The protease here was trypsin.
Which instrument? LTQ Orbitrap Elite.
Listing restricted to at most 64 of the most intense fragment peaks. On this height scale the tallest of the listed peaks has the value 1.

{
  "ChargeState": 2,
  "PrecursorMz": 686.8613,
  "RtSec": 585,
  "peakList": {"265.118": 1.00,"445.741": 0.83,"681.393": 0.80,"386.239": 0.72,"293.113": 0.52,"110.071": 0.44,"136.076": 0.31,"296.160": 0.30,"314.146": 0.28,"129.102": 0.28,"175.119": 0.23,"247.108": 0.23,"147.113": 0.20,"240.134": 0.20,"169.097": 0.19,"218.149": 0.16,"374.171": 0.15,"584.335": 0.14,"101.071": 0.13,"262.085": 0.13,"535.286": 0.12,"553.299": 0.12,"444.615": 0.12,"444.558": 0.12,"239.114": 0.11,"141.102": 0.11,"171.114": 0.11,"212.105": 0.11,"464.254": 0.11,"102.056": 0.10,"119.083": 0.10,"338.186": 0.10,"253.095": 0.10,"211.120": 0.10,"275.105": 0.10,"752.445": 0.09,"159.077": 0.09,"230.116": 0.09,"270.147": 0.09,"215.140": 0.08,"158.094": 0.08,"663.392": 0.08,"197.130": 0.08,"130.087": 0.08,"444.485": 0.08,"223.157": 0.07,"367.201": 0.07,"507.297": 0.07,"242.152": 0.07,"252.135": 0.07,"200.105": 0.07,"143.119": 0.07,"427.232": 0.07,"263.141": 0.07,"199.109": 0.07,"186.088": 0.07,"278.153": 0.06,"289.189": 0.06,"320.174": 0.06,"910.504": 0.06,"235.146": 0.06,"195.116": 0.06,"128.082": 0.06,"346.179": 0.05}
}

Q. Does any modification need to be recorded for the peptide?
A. Negative.

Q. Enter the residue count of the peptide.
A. 14 residues long.

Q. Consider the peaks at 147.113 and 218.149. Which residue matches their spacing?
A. With a residue mass of 71.037, alanine (A) matches the gap of 71.036.

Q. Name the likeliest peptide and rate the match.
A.
1. EYVASAAPPTPAAK [0.99]

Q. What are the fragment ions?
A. 265.118 a2+; 681.393 y7+; 386.239 y4+; 293.113 b2+; 136.076 Y immonium; 296.160 internal-PPT; 129.102 y1-H2O+; 147.113 y1+; 240.134 internal-AAP; 169.097 internal-AP; 218.149 y2+; 374.171 b3-H2O+; 584.335 y6+; 535.286 internal-PPTPAA; 141.102 internal-AP-CO; 171.114 internal-VA; 212.105 internal-ASA-H2O; 464.254 internal-PPTPA; 102.056 a1+; 275.105 b2-H2O+; 159.077 internal-AS; 230.116 internal-ASA; 270.147 internal-TPA; 663.392 y7-H2O+; 130.087 y1-NH3+; 252.135 internal-TPA-H2O; 143.119 internal-VA-CO; 263.141 internal-YV; 199.109 internal-PT; 289.189 y3+; 910.504 y10+; 235.146 internal-YV-CO

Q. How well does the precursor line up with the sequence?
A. The theoretical value, m/z 686.8590, yields a relative error of +3.4 ppm.

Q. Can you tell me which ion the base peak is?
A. m/z 265.118 is identified as a2+, representing the first 2 residues (EY), charge 1+, minus CO.